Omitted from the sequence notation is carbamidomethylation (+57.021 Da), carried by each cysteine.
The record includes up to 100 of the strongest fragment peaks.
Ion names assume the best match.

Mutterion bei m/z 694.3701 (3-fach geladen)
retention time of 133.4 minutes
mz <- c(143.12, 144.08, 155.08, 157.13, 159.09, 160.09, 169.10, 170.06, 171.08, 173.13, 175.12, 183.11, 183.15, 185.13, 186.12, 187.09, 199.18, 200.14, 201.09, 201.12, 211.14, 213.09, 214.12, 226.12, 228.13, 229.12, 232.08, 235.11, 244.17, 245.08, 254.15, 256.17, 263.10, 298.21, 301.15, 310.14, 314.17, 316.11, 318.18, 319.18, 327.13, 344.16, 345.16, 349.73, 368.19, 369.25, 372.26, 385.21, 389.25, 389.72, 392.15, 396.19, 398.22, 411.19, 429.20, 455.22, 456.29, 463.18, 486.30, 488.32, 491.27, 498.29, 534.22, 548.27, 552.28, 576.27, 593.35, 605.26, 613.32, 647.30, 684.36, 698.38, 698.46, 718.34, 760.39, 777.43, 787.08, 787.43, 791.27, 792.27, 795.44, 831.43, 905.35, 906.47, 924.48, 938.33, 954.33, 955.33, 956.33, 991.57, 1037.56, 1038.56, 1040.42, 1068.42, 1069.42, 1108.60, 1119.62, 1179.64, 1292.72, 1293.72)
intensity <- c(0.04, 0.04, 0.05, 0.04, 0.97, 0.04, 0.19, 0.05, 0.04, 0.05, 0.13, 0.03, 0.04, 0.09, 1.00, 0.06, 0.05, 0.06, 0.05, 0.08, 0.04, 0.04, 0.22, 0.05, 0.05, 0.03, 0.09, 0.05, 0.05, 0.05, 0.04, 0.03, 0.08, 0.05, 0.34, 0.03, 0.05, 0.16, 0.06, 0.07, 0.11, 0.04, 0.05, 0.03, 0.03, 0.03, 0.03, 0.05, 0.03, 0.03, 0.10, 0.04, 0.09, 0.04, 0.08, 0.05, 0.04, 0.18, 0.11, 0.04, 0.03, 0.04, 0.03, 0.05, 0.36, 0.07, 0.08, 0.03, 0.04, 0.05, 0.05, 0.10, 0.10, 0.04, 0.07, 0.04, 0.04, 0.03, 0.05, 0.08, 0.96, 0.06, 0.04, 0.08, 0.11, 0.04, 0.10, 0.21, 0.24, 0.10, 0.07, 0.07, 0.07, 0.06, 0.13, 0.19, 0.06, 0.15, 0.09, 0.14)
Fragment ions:
244.17: y2
372.26: y3
486.30: y4
698.38: y6
795.44: y7
398.22: y7^2
924.48: y8
1037.56: y9
1108.60: y10
1179.64: y11
1292.72: y12
214.12: b2
605.26: b5
777.43: y7-H2O
906.47: y8-H2O
344.16: b3-NH3
186.12: a2
256.17: int(LAA)
298.21: int(AIL)
310.14: int(PPD)
314.17: int(EAI)
316.11: int(DEA)
327.13: int(PDN)
369.25: int(AILA)
385.21: int(AALE)
392.15: int(FDE)
429.20: int(DEAI)
455.22: int(PDNK)
463.18: int(FDEA)
552.28: int(PPDNK)
1038.56: y9 M+1
1293.72: y12 M+1
Assignment: NVFDEAILAALEPPDNKPK
Conf.: 0.99
PTMs: none
Calculated monoisotopic mass: 2080.0841 Da
Mass error: +2.1 ppm
Share of listed intensity explained: 47%
Cleavages seen: 12 of 18
Protein: Uncharacterized protein (LOC127357441, A0A8P4KG85)
Protein's organism: Dicentrarchus labrax
Observed mass: 2080.088 Da
Residues whose order the peaks leave open: N1-V2, F3-E5, A6-I7, P14-D15, P18-K19

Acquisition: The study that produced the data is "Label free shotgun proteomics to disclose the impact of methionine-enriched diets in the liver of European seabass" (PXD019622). Sample origin: Dicentrarchus labrax. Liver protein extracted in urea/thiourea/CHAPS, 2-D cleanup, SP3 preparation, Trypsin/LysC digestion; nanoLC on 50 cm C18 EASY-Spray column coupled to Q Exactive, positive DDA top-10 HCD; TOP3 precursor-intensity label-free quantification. Recorded for this sample: material: liver; time: 85 days of feeding. Proteins were digested with trypsin. Instrument | Q Exactive.